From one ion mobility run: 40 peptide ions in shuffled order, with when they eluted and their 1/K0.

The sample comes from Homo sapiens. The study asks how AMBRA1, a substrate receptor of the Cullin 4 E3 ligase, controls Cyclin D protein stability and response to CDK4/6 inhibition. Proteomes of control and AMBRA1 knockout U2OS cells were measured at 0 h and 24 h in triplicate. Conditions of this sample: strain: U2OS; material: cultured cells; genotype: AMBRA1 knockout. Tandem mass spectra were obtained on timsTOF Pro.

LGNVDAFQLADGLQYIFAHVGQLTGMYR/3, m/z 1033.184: 46.9 min, 1/K0 1.115
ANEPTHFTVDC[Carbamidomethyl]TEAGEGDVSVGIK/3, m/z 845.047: 18.9 min, 1/K0 1.068
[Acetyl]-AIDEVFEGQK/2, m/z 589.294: 14.3 min, 1/K0 0.927
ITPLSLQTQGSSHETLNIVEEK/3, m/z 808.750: 21.8 min, 1/K0 0.980
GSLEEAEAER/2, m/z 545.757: 6.8 min, 1/K0 0.875
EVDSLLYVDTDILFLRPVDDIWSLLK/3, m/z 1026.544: 46.9 min, 1/K0 1.104
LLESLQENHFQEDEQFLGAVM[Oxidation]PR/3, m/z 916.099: 26.2 min, 1/K0 1.143
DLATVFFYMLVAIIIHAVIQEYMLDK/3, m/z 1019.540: 47.7 min, 1/K0 1.198
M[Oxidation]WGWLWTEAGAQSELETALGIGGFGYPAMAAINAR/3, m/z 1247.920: 44.0 min, 1/K0 1.202
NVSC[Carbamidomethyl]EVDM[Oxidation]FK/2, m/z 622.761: 13.0 min, 1/K0 0.913
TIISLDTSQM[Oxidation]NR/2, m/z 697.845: 15.2 min, 1/K0 0.981
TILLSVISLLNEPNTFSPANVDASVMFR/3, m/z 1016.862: 44.2 min, 1/K0 1.071
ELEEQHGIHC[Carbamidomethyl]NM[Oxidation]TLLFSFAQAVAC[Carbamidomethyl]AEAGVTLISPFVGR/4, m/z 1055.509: 44.0 min, 1/K0 1.006
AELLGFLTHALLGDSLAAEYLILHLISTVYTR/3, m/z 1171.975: 47.1 min, 1/K0 1.205
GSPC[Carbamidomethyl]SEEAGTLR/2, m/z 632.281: 6.8 min, 1/K0 0.913
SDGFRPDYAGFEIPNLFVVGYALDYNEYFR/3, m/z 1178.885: 42.3 min, 1/K0 1.123
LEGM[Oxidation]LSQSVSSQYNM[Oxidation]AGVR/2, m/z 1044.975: 15.9 min, 1/K0 1.166
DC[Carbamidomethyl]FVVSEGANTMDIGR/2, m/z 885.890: 20.9 min, 1/K0 1.098
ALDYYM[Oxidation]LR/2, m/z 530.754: 16.9 min, 1/K0 0.885
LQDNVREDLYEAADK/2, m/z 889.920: 16.0 min, 1/K0 1.098
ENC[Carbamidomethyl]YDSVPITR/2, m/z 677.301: 13.3 min, 1/K0 0.959
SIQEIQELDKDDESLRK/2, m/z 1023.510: 16.2 min, 1/K0 1.217
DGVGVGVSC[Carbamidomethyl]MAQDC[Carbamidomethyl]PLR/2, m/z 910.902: 19.8 min, 1/K0 1.120
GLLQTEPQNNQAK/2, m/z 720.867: 10.0 min, 1/K0 1.027
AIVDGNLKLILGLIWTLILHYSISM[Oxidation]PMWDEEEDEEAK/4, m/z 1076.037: 47.1 min, 1/K0 1.007
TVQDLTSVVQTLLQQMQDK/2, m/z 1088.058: 42.0 min, 1/K0 1.237
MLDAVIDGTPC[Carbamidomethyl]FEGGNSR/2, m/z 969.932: 22.3 min, 1/K0 1.138
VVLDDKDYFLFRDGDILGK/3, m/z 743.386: 27.0 min, 1/K0 0.985
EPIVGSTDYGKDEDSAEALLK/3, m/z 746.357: 21.0 min, 1/K0 0.993
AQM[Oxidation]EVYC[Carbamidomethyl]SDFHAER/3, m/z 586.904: 11.2 min, 1/K0 0.857
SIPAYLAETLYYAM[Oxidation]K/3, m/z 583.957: 30.8 min, 1/K0 0.907
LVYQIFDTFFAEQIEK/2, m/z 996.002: 37.2 min, 1/K0 1.175
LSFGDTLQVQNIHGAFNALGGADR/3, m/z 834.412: 27.9 min, 1/K0 0.970
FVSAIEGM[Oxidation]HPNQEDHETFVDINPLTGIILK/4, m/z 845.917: 31.5 min, 1/K0 1.039
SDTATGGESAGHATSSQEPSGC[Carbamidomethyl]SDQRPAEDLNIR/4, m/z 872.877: 12.2 min, 1/K0 1.044
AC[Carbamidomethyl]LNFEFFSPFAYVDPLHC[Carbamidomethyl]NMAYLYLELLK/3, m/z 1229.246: 46.8 min, 1/K0 1.233
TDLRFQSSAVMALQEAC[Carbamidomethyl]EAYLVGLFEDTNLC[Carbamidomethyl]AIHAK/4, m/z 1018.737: 41.4 min, 1/K0 1.167
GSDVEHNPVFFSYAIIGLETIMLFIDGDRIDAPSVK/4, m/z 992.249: 47.1 min, 1/K0 1.162
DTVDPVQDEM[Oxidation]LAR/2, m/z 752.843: 14.7 min, 1/K0 1.015
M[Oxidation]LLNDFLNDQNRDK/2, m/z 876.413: 20.1 min, 1/K0 1.127